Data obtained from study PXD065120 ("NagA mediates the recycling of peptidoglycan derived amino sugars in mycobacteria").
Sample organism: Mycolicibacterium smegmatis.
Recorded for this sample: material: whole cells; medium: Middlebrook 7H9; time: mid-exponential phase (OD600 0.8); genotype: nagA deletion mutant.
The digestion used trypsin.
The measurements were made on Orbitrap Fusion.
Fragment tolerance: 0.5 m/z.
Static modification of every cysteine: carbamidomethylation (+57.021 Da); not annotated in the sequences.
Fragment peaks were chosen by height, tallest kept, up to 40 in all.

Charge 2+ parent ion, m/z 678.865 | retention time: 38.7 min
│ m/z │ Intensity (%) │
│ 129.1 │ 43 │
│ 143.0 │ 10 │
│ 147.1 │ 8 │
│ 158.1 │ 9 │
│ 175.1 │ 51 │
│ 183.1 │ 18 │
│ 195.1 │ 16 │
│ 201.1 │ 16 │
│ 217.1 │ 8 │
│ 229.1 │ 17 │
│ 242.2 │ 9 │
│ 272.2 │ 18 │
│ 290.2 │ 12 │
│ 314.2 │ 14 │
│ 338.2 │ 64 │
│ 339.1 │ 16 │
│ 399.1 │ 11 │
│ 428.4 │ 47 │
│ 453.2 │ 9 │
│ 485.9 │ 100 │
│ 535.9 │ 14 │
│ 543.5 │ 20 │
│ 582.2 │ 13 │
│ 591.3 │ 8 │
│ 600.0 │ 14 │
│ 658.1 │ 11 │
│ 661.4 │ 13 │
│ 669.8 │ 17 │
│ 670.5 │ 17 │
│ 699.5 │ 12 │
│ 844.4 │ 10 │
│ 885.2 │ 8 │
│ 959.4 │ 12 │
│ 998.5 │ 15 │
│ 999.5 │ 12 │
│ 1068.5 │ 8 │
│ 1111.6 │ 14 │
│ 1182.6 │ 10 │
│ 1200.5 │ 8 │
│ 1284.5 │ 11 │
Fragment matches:
175.1  y(1)
699.5  y(7)
428.4  y(8)²⁺
485.9  y(9)²⁺
543.5  y(10)²⁺
143.0  b(2)
272.2  b(3)
998.5  b(10)
1111.6  b(11)
1182.6  b(12)
158.1  y(1)-NH3
229.1  y(2)-NH3
669.8  prec-H2O²⁺
999.5  b(10) 13C
Suggested sequence: AAEDDRVAGLIAR
ID confidence: 99%
Could also be: none
Modified residues: none
Theoretical neutral mass: 1355.7157 Da
Matched intensity: 47%
Cleavages seen: 8 of 12
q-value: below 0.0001
From protein: Signal peptide peptidase SppA, 67K type (sppA, A0QSH0)
Residues: 74-86
Protein's organism: Mycolicibacterium smegmatis
Measured neutral mass: 1355.715 Da